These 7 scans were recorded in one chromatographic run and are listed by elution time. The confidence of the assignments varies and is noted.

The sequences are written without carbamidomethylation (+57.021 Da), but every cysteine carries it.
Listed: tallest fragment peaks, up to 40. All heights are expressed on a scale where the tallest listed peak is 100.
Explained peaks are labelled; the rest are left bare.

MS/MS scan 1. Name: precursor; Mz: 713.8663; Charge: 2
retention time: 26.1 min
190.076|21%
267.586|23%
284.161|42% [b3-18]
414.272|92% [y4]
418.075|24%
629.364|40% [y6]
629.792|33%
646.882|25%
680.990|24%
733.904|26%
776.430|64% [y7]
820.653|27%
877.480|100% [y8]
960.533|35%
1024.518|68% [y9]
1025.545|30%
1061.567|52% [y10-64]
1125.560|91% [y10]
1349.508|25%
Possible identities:
- STITM[+15.9949]TFSQPVAK | 99%
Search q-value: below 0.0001

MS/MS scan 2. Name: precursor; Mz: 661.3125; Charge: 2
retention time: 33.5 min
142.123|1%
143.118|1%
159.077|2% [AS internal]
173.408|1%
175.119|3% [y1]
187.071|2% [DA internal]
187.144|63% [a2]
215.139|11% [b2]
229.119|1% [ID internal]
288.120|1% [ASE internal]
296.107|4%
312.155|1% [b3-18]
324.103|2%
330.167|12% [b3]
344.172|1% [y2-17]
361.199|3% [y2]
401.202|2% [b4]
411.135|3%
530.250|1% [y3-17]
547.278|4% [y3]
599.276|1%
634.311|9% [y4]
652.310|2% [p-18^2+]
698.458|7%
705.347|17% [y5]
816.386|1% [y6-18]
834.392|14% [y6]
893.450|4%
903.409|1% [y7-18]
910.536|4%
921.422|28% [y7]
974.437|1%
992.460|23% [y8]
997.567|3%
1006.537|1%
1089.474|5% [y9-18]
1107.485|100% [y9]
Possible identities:
- TIDASEASWWR | 99%
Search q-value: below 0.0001

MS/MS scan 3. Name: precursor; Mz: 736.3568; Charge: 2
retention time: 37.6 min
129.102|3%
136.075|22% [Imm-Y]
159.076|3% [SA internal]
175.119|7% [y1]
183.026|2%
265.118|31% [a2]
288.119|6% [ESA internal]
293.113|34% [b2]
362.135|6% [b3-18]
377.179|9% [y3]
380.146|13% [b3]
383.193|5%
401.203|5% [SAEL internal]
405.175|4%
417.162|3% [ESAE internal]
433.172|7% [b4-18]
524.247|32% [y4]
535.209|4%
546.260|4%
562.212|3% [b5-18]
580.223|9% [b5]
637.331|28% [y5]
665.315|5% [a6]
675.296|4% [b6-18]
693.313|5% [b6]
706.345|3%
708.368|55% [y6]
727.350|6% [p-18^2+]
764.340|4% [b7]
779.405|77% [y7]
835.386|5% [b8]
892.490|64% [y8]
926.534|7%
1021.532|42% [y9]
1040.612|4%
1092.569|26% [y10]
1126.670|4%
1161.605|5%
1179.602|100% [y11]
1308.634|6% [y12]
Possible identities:
- YESAELAAIFSDR | 99%
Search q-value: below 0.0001

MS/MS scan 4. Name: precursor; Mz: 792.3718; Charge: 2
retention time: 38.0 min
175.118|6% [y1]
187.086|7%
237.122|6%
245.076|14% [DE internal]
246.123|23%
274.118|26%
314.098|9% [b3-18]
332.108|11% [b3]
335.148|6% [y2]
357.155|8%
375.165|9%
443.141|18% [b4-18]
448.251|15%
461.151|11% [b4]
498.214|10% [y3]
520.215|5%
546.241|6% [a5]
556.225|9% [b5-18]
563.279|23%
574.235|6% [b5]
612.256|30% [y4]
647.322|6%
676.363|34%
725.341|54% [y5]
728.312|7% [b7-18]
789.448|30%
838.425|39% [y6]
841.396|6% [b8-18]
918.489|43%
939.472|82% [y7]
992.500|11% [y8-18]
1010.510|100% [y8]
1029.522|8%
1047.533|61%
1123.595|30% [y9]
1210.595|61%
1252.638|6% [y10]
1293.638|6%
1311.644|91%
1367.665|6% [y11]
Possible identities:
- ESDELATLLNYCR | 99%
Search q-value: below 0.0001
Likely co-fragmented peptide: SWTYEELLDTTAR, charge 2, m/z 792.88; its peaks: 274.118: b2; 375.165: b3; 448.251: y4; 563.279: y5; 676.363: y6; 789.448: y7; 918.489: y8; 1047.533: y9; 1210.595: y10; 1311.644: y11

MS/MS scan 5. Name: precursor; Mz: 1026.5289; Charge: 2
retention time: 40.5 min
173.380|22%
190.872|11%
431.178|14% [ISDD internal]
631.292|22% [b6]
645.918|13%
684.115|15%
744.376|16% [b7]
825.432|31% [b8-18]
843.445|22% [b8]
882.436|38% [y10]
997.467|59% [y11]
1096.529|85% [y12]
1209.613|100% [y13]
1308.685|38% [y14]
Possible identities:
- SLISDDLVIVDGYSGVSGAGK | 90%
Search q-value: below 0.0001

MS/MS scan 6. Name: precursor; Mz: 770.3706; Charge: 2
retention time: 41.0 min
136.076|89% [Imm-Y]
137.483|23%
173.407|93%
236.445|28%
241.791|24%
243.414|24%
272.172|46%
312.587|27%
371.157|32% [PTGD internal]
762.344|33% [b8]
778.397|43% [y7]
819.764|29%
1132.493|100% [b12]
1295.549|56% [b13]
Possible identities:
- LASGFDGNPTGDYII | 60%

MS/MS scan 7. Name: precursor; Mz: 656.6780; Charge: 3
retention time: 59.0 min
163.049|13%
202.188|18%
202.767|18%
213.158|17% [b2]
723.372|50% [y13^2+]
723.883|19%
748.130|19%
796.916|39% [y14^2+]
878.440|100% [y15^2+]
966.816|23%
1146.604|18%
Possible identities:
- VIYFAANLVTSVDEDRR | 60%

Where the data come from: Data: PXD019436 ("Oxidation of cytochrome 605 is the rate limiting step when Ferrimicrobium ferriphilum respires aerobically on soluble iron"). The sample under study is from Ferrimicrobium acidiphilum DSM 19497. Conditions of this sample: strain: DSM 19497; material: cells. Protein digestion was performed with trypsin. Mass spectrometer: Orbitrap Fusion. Fragmentation method: HCD.